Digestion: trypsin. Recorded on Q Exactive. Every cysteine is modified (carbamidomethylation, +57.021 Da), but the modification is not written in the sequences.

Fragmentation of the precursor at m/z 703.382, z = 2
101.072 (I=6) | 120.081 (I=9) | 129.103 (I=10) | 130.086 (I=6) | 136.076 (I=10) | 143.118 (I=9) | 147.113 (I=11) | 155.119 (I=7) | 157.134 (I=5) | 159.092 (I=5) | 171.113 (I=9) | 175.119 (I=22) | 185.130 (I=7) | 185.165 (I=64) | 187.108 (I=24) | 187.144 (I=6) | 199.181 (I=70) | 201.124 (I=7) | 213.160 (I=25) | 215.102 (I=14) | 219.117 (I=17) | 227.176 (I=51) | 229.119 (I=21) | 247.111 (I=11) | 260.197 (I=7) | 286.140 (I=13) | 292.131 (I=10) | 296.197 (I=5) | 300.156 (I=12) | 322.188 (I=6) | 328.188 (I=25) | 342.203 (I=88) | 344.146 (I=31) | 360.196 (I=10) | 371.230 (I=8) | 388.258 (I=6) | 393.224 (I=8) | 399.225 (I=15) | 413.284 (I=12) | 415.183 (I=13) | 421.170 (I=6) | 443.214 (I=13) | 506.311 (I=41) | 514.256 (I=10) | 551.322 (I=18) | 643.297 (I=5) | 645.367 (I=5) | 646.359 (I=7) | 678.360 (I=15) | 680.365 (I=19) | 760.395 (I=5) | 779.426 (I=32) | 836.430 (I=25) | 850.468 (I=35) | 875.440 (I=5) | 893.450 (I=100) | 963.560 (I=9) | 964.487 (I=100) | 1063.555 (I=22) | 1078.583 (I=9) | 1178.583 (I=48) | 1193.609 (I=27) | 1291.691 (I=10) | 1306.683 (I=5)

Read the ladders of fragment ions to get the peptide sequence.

For precursor m/z 703.382 and charge 2+: neutral mass 1404.749 Da.

y ions: C-terminus first, starting mass water plus a proton (19.018):
y1 147.113: +128.095 = K
y2 260.197: +113.084 = L/I
y3 388.258: +128.061 = Q
y4 551.322: +163.064 = Y
y5 680.365: +129.043 = E
y6 779.426: +99.061 = V
y7 850.468: +71.042 = A
y8 963.560: +113.092 = L/I
y9 1078.583: +115.023 = D
y10 1193.609: +115.026 = D
y11 1306.683: +113.074 = L/I
The gap from the last y ion to the whole peptide (MH+) is 99.07, which corresponds to V

b ladder (N-terminus first), start = proton (1.007):
b2 213.160: +212.153 = a gap that may be L/I + V (this step gives no order)
b3 328.188: +115.028 = D
b4 443.214: +115.026 = D

Peptide matched to the spectrum: VLDDLAVEYQIK, computed mass 1404.750 Da. Telling L from I takes more than these masses.

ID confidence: very strong
Matched peaks:
101.072,immonium Q
129.103,y1-H2O
130.086,y1-NH3
136.076,immonium Y
147.113,y1
185.165,a2
213.160,b2
260.197,y2
300.156,DLA internal
328.188,b3
344.146,LDD internal
371.230,y3-NH3
388.258,y3
399.225,DLAV internal
415.183,DDLA internal
421.170,EYQ internal
443.214,b4
551.322,y4
680.365,y5
779.426,y6
850.468,y7
963.560,y8
1078.583,y9
1193.609,y10
1306.683,y11